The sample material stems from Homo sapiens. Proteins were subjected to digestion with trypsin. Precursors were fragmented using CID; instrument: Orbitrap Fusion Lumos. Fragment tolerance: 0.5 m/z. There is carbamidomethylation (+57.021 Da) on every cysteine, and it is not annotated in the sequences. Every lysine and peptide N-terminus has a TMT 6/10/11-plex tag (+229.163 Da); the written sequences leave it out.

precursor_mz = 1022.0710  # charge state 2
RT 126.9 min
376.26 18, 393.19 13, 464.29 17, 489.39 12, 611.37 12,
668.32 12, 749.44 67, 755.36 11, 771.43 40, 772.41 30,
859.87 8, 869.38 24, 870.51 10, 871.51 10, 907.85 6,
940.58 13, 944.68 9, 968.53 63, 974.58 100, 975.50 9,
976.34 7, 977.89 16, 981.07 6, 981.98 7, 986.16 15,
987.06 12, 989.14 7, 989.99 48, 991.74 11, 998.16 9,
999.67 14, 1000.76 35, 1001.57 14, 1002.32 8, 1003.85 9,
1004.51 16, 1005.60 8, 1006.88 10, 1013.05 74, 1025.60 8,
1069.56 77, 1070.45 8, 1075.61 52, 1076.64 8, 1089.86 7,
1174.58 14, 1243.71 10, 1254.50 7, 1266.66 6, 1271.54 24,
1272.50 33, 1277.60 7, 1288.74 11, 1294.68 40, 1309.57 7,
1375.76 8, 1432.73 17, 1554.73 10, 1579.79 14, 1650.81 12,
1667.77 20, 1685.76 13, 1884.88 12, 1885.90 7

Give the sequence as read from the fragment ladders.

The precursor m/z of 1022.0710 at charge 2+ translates to a neutral mass of 2042.127 Da.

y series, C-terminal end first, starting from the mass of water plus a proton (19.018):
y1 376.26: +357.24 = K(+229.16)
y2 489.39: +113.13 = L/I
y4 749.44: +260.05 = possibly E + M, or F + L/I, or L/I + M(+15.99), or P + Y (order not shown)
y6 974.58: +225.14 = possibly P + Q (order not shown)
y7 1075.61: +101.03 = T
y8 1174.58: +98.97 = V
y9 1288.74: +114.16 = N
y10 1375.76: +87.02 = S
y11 1432.73: +56.97 = G
y12 1579.79: +147.06 = F
What is left from the last y ion to MH+: 463.34 = possibly A + Y, or F + S, or H + P, or M(+15.99) + S, after taking off the terminal +229.16 (order not shown)

b ladder from the N-terminus, baseline proton = 1.007:
b1 393.19: +392.18 = Y with the terminal +229.16
b2 464.29: +71.10 = A
b3 611.37: +147.08 = F
b4 668.32: +56.95 = G
b5 755.36: +87.04 = S
b6 869.38: +114.02 = N
b7 968.53: +99.15 = V
b8 1069.56: +101.03 = T
b10 1294.68: +225.12 = possibly P + Q (order not shown)
b12 1554.73: +260.05 = possibly E + M, or F + L/I, or L/I + M(+15.99), or P + Y (order not shown)
b13 1667.77: +113.04 = L/I
Between the last b ion and the whole peptide (MH+ - H2O): 357.35 = K(+229.16)

Result: YAFGSNVT[gap 225.12][gap 260.05]LK, incomplete where a mass is shown. I and L are not distinguished.

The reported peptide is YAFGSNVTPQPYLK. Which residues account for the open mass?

Gap 225.12 -> PQ (225.111)
Gap 260.05 -> PY (260.116)
The peptide's calculated mass is 2042.124 Da.

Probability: 0.99
Matched peaks: y1 at 376.26, y2 at 489.39, y4 at 749.44, y6 at 974.58, y7 at 1075.61, y8 at 1174.58, y9 at 1288.74, y10 at 1375.76, y11 at 1432.73, y12 at 1579.79, b1 at 393.19, b2 at 464.29, b3 at 611.37, b4 at 668.32, b5 at 755.36, b6 at 869.38, b7 at 968.53, b8 at 1069.56, b10 at 1294.68, b12 at 1554.73, b13 at 1667.77, b10-NH3 at 1277.60, a10 at 1266.66, y13 or b13-NH3 at 1650.81, prec-H2O^2+ at 1013.05, b6 isotope at 870.51, y6 isotope at 975.50, b8 isotope at 1070.45, y7 isotope at 1076.64